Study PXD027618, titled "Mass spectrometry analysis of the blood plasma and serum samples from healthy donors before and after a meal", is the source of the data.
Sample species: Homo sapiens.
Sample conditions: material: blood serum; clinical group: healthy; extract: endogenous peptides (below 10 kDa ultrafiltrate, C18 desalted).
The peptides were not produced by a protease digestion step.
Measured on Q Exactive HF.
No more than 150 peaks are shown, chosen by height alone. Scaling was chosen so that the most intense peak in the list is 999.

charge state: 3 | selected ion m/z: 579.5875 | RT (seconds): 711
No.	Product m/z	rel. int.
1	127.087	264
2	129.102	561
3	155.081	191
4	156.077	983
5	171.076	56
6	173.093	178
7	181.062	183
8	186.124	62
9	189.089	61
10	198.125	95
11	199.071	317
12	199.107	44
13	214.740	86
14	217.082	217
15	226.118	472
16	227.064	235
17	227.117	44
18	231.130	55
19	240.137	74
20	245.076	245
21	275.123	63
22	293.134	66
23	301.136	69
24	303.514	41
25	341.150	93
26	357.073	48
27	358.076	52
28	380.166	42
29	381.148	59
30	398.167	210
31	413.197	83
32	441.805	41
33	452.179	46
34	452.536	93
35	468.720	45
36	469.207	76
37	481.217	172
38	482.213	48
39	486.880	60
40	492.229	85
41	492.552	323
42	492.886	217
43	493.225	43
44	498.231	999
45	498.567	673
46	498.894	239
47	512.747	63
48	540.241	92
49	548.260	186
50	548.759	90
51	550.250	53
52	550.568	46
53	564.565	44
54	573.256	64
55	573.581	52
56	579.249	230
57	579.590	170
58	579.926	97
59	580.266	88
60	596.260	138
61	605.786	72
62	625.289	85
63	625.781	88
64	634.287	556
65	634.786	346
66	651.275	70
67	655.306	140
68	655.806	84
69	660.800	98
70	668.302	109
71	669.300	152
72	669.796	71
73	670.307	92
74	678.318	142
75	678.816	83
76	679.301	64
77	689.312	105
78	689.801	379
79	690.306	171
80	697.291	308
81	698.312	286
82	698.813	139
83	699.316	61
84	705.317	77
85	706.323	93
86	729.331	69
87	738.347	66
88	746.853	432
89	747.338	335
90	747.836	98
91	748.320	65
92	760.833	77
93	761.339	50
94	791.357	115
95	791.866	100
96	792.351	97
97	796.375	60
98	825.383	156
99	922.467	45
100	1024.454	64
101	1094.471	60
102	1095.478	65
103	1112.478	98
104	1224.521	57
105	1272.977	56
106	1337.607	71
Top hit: EDPQGDAAQKTDTSHH
Estimated probability: 0.99
Mass error: +0.5 ppm
Matched intensity: 52%
Cleavages seen: 12 of 15
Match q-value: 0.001
Source protein: Alpha-1-antitrypsin (SERPINA1, P01009)
Protein positions: 25-40
Protein's organism: Homo sapiens
Annotated peaks:
156.077 y1
217.082 a2
227.064 b2-H2O
245.076 b2
275.123 y2-H2O
293.134 y2
380.166 y3
398.167 int DPQG
413.197 y7²⁺
452.179 b4-H2O
468.720 y8-NH3²⁺
469.207 int PQGDA
481.217 y4
498.231 y14³⁺
498.567 y14³⁺ 13C
512.747 y9²⁺
540.241 int PQGDAA
548.260 y10²⁺
548.759 y10²⁺ 13C
573.581 precursor-H2O³⁺
579.590 precursor³⁺
579.926 precursor³⁺ 13C
580.266 precursor³⁺ 13C2
605.786 y11²⁺
625.289 y12-H2O²⁺
625.781 y12-NH3²⁺
634.287 y12²⁺
634.786 y12²⁺ 13C
679.301 b13²⁺
689.312 y13-H2O²⁺
689.801 y13-NH3²⁺
690.306 y13-NH3²⁺ 13C
697.291 y6
698.312 y13²⁺
698.813 y13²⁺ 13C
699.316 y13²⁺ 13C2
746.853 y14²⁺
791.357 b15²⁺
825.383 y7